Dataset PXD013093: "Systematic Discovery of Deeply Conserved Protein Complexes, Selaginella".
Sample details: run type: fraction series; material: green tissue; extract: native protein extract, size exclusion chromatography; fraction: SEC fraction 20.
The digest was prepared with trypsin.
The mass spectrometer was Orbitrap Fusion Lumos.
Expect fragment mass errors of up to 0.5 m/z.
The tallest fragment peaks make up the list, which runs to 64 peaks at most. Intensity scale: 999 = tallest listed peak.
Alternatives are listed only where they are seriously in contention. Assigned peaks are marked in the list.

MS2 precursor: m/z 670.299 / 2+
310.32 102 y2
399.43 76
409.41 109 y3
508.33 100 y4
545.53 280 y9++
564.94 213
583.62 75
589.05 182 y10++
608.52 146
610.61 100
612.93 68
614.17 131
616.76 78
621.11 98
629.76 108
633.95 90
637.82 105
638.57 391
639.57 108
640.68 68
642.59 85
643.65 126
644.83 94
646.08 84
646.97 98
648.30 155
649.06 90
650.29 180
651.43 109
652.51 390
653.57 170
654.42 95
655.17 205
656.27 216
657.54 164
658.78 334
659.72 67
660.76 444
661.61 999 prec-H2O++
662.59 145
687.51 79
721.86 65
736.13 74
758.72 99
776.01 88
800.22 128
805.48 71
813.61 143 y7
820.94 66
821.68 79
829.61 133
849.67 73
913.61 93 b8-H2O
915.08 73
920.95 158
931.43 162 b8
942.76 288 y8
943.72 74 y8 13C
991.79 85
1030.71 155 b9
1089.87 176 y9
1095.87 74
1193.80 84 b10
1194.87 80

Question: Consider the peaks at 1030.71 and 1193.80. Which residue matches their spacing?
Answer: With a residue mass of 163.06, tyrosine (Y) matches the gap of 163.09.

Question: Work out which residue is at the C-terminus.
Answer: It is lysine (K).

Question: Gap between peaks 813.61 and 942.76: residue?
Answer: That is a gap of 129.15, so it matches glutamate (E) (residue mass 129.04).

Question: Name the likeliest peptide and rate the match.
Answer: YSM(ox)EM(ox)SAVVYK, 99%

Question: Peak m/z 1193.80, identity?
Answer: Peak m/z 1193.80 -> b10: the first 10 residues (YSMEMSAVVY), charge 1+.

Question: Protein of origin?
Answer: Lipoxygenase (SELMODRAFT_446635, D8ST62), residues 566 to 576.

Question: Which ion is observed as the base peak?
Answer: Ion prec-H2O++ is the peak at m/z 661.61: the whole peptide after loss of water.